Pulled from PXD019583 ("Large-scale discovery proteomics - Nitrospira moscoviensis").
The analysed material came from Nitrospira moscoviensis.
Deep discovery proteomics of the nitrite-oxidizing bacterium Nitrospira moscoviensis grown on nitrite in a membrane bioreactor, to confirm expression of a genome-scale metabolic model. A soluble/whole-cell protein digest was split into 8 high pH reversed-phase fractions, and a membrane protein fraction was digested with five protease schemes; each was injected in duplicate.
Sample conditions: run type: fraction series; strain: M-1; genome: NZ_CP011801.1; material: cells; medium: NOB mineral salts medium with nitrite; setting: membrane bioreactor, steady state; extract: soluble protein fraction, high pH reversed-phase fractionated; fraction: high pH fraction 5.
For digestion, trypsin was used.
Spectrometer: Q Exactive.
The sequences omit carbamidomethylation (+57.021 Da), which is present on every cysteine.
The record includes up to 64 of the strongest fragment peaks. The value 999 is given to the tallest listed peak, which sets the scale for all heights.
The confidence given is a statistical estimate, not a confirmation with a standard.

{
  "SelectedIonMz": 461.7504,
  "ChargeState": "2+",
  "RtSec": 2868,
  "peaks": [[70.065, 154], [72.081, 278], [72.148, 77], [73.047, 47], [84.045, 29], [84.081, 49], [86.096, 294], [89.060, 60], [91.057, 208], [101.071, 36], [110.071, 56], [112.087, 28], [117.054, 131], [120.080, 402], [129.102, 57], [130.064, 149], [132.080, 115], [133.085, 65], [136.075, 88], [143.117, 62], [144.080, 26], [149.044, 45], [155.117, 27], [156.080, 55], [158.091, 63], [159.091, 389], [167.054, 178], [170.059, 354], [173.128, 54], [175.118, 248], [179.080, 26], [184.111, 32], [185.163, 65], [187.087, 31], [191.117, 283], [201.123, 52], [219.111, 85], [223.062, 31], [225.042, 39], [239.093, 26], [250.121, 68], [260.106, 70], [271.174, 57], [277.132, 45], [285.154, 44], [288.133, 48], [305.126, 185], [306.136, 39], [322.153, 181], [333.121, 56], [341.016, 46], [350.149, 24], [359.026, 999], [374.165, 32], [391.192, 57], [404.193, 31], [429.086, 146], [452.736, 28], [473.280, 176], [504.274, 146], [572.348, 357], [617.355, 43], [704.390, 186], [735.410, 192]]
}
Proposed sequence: AFSILSER [95%]
Modifications: none
Chemical formula: C41H67N11O13
Theoretical neutral mass: 921.4920 Da
Intensity explained: 25%
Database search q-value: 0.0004
Residues whose order the peaks leave open: A1-F2, S6-E7
Fragment ions: {"E-H2O immonium": 84.045, "L/I immonium": 86.096, "R-NH3 immonium": 112.087, "F immonium": 120.080, "y1-NH3": 158.091, "y1": 175.118, "a2": 191.117, "b2": 219.111, "b3-H2O": 288.133, "y3-NH3": 374.165, "y3": 391.192, "y4": 504.274, "y5": 617.355, "y6": 704.390}